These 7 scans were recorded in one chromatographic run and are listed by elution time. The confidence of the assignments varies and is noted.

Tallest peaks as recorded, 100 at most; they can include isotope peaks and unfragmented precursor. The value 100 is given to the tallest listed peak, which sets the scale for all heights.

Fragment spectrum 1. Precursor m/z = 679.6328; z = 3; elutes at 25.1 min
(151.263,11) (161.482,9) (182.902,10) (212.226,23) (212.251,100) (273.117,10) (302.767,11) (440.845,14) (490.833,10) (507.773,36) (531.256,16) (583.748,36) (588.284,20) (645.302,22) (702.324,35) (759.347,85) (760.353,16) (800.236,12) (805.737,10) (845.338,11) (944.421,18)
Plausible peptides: {"EAANAAM[Oxidation]STAASGGAGGGGGGGANR picked at isotope +1": "85%"}
Fragment matches: 759.347 [y10], 702.324 [y9], 645.302 [y8], 588.284 [y7], 944.421 [y13], 760.353 [y10 iso1], 531.256 [y6], 845.338 [b9-H2O], 273.117 [internal-ASGG]

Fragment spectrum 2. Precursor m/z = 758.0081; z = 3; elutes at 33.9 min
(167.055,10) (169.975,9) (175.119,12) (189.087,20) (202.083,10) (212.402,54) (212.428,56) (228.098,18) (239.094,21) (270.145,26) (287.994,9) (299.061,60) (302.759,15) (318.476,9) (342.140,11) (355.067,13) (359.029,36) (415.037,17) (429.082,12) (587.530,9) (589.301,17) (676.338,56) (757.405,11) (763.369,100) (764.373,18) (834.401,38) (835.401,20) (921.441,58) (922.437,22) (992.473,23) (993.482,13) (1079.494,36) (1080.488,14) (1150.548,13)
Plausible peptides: {"STVDASNSASNSASASASSSAQQR picked at isotope +1": "80%", "STVDASN[Deamidated]SASNSASASASSSAQQR": "5%"}
Deamidation and a 13C precursor both add about 1 Da.
Protein's organism: Chlamydomonas reinhardtii
Fragment matches under the best match: 763.369 [y7], 921.441 [y9], 676.338 [y6], 834.401 [y8], 1079.494 [y11], 270.145 [b3-H2O], 992.473 [y10], 922.437 [y9 iso1], 835.401 [y8 iso1], 189.087 [b2], 764.373 [y7 iso1], 589.301 [y5], 1080.488 [y11 iso1], 1150.548 [y12], 993.482 [y10 iso1], 175.119 [y1], 202.083 [internal-SN]

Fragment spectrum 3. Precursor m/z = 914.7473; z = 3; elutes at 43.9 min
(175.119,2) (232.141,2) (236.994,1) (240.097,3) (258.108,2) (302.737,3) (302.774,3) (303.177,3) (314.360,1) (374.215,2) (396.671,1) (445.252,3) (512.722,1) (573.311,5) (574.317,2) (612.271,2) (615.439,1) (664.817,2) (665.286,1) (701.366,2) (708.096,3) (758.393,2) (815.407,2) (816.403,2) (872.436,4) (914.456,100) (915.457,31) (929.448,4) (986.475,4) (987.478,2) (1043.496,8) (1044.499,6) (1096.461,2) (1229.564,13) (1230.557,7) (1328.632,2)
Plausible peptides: {"EQEAATAGGGGGGAGGGGAVGEGGGGGGGAGAAAAGR picked at isotope +1": "90%"}
Protein's organism: Chlamydomonas reinhardtii
Fragment matches: 1229.564 [y17], 1043.496 [y15], 1230.557 [y17 iso1], 1044.499 [y15 iso1], 573.311 [y7], 986.475 [y14], 872.436 [y12], 929.448 [y13], 445.252 [y5], 303.177 [y3], 240.097 [b2-H2O], 374.215 [y4], 232.141 [y2], 815.407 [y11], 758.393 [y10], 987.478 [y14 iso1], 664.817 [y18^2], 701.366 [y9], 1328.632 [y18], 574.317 [y7 iso1], 175.119 [y1], 1096.461 [b14-H2O], 258.108 [b2], 612.271 [b6-H2O]

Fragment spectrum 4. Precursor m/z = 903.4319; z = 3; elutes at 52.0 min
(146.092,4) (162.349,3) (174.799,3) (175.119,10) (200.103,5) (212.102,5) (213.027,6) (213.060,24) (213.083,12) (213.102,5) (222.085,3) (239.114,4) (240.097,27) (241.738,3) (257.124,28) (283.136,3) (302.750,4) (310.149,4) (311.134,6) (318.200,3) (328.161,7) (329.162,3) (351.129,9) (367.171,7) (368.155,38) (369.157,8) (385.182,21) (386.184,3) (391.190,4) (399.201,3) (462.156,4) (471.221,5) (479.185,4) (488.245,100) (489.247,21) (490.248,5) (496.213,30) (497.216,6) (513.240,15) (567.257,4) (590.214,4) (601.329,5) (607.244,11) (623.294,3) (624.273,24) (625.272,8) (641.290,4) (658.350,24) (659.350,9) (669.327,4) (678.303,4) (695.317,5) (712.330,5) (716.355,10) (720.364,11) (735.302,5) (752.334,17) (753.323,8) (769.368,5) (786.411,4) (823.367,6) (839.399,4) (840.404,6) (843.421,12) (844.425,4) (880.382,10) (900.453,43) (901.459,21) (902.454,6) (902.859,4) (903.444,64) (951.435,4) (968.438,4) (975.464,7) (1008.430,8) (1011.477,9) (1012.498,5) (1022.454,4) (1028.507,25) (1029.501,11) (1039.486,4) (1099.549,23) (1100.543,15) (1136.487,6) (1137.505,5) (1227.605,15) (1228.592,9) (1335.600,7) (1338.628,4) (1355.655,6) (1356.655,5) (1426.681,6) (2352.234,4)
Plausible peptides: {"QQQQQQQQQQAQQAQGGQGLPSER picked at isotope +1": "65%", "QQQQQQ[Deamidated]QQQQAQQAQGGQGLPSER": "10%", "QQQQQQQQQ[Deamidated]QAQQAQGGQGLPSER": "10%", "QQQQQQQQ[Deamidated]QQAQQAQGGQGLPSER": "5%"}
Deamidation and a 13C precursor both add about 1 Da.
Protein's organism: Chlamydomonas reinhardtii
Fragment matches under the best match: 488.245 [y4], 900.453 [y9], 368.155 [b3-NH3], 496.213 [b4-NH3], 257.124 [b2], 240.097 [b2-NH3], 1028.507 [y10], 624.273 [b5-NH3], 658.350 [y6], 1099.549 [y11], 901.459 [y9 iso1], 385.182 [b3], 489.247 [y4 iso1], 752.334 [b6-NH3], 513.240 [b4], 1227.605 [y12], 1100.543 [y11 iso1], 843.421 [y8], 1029.501 [y10 iso1], 175.119 [y1], 880.382 [b7-NH3], 1011.477 [y10-NH3], 659.350 [y6 iso1], 625.272 [b5-NH3 iso1], 369.157 [b3-NH3 iso1], 1335.600 [b11-NH3], 367.171 [b3-H2O], 328.161 [internal-QQA], 1355.655 [y13], 1426.681 [y14], 497.216 [b4-NH3 iso1], 1356.655 [y13 iso1], 601.329 [y5], 490.248 [y4 iso2], 471.221 [y4-NH3], 200.103 [internal-QA], 641.290 [b5], 669.327 [y13-H2O^2], 391.190 [y3], 239.114 [b2-H2O], 844.425 [y8 iso1], 786.411 [y7], 1338.628 [y13-NH3], 386.184 [b3 iso1], 623.294 [b5-H2O], 329.162 [internal-QQA iso1]

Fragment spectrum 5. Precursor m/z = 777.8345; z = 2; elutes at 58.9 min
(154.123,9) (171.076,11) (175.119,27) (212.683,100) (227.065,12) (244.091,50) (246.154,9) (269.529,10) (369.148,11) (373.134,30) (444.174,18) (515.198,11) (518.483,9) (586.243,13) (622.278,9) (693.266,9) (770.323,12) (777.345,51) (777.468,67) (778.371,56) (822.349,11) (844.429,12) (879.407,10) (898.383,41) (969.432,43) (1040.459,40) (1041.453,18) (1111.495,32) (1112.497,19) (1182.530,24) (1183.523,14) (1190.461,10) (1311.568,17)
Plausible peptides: {"DQEAAAAGAAAAQEAST + a sodium ion in place of a proton (+21.982 Da) (site open)": "40%"}
Fragment matches: 244.091 [b2], 969.432 [y11], 898.383 [y10], 1040.459 [y12], 1111.495 [y13], 373.134 [b3], 1182.530 [y14], 1112.497 [y13 iso1], 444.174 [b4], 1311.568 [y15], 1183.523 [y14 iso1], 586.243 [b6], 227.065 [b2-NH3], 770.323 [y8]

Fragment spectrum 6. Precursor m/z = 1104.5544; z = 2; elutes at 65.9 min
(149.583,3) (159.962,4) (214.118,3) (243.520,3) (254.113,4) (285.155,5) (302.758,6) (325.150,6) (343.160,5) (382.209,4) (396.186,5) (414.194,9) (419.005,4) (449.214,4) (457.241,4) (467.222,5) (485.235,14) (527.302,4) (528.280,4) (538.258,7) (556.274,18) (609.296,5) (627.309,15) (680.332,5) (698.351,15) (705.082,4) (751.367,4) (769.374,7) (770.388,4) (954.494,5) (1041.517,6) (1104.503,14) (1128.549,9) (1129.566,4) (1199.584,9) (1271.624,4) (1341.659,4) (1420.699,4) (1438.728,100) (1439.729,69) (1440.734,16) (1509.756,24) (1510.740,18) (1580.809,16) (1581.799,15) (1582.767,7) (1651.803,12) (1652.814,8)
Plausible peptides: {"AAAPSSAAAAPAAASSPATSASPAPR picked at isotope +1": "90%"}
Protein's organism: Chlamydomonas reinhardtii
Fragment matches: 1438.728 [y16], 1439.729 [y16 iso1], 1509.756 [y17], 556.274 [b7], 1580.809 [y18], 1440.734 [y16 iso2], 698.351 [b9], 627.309 [b8], 485.235 [b6], 1651.803 [y19], 1199.584 [y13], 414.194 [internal-PSSAA], 1128.549 [y12], 1652.814 [y19 iso1], 769.374 [b10], 538.258 [b7-H2O], 1041.517 [y11], 285.155 [internal-AAAA], 343.160 [internal-APSS], 467.222 [b6-H2O], 609.296 [b8-H2O], 954.494 [y10], 680.332 [b9-H2O], 751.367 [b10-H2O], 1420.699 [y16-H2O], 527.302 [y5], 1341.659 [y15], 457.241 [a6], 214.118 [b3]

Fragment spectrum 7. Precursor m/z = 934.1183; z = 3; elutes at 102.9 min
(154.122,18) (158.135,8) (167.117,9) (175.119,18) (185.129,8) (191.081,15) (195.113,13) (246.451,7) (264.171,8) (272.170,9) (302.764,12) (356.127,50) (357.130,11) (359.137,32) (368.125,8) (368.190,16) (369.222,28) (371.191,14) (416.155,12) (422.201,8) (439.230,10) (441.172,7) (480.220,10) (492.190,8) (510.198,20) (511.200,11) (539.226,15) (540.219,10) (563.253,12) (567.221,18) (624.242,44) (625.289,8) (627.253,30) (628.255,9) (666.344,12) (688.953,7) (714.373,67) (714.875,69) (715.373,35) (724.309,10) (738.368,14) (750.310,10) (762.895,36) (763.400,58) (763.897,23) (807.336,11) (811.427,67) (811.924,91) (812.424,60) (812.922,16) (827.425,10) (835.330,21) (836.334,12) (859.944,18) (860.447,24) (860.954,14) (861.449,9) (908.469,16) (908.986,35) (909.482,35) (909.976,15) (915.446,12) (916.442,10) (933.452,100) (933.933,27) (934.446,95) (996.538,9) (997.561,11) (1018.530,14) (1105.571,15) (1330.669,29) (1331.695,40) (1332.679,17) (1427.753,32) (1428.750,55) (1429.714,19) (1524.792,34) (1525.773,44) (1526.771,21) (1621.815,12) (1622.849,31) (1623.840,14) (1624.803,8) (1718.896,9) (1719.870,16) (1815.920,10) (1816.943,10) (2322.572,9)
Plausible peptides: {"QPM[Oxidation]PGGGPGGMPPPPPPGASGGGGGGPPLPPR picked at isotope +2": "90%"}
Protein's organism: Chlamydomonas reinhardtii
Fragment matches: 933.452 [p^3], 811.924 [y19^2 iso1], 714.875 [y17^2 iso1], 811.427 [y19^2], 714.373 [y17^2], 812.424 [y19^2 iso2], 763.400 [y18^2 iso1], 1428.750 [y17 iso1], 356.127 [b3-NH3], 624.242 [b7-NH3], 762.895 [y18^2], 715.373 [y17^2 iso2], 1524.792 [y18], 1427.753 [y17], 359.137 [internal-M[Oxidation]PGG], 1330.669 [y16], 369.222 [y3], 860.447 [y20^2 iso1], 763.897 [y18^2 iso2], 835.330 [b10-NH3], 510.198 [b5-NH3], 175.119 [y1], 859.944 [y20^2], 567.221 [b6-NH3], 908.469 [y21^2], 812.922 [y19^2 iso3], 1105.571 [y13], 860.954 [y20^2 iso2], 1018.530 [y12], 836.334 [b10-NH3 iso1], 1621.815 [y19], 511.200 [b5-NH3 iso1], 357.130 [b3-NH3 iso1], 1815.920 [y21], 1718.896 [y20], 272.170 [y2], 861.449 [y20^2 iso3]

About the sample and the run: Source organism: Chlamydomonas reinhardtii. Conditions of this sample: material: cells; extract: N-terminal peptides enriched by strong cation exchange; mix: wild type (light label) and metacaspase mutant (heavy label). Protein cleavage by trypsin. For these measurements the instrument was Q Exactive HF and fragmentation was done by HCD.